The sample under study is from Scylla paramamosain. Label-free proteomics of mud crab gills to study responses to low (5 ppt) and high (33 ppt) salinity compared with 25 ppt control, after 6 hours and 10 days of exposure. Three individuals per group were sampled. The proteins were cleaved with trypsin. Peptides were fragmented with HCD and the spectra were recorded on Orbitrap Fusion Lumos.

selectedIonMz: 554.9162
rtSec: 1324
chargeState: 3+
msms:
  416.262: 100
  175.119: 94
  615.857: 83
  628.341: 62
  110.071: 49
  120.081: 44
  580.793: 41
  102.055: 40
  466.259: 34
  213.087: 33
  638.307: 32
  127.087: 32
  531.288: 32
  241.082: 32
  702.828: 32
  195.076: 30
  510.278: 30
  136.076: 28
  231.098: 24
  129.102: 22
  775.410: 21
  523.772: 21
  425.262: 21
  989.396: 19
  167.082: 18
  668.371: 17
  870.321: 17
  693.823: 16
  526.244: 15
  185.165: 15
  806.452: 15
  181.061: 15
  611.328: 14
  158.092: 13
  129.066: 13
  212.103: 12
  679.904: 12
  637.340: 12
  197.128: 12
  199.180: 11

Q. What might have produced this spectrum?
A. EEEDNDRFPDGALR
Probability correct: 99%

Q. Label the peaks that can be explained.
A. 416.262 y(4) | 175.119 y(1) | 628.341 y(6) | 120.081 immonium F | 580.793 y(10)(2+) | 102.055 a(1) | 466.259 y(8)(2+) | 213.087 internal PD | 638.307 y(11)(2+) | 531.288 y(5) | 241.082 b(2)-H2O | 702.828 y(12)(2+) | 231.098 a(2) | 775.410 y(7) | 523.772 y(9)(2+) | 870.321 b(7)-H2O | 693.823 y(12)-H2O(2+) | 158.092 y(1)-NH3 | 129.066 internal GA

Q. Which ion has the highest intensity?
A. The identity of the m/z 416.262 peak is y(4): the last 4 residues (GALR), charge 1+.

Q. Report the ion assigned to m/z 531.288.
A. The peak at m/z 531.288 comes from y(5), that is, the last 5 residues (DGALR), charge 1+.

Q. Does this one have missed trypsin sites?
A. 1 altogether: after R7.

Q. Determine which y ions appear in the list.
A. y1, y4, y5, y6, y7, y8, y9, y10, y11 and y12.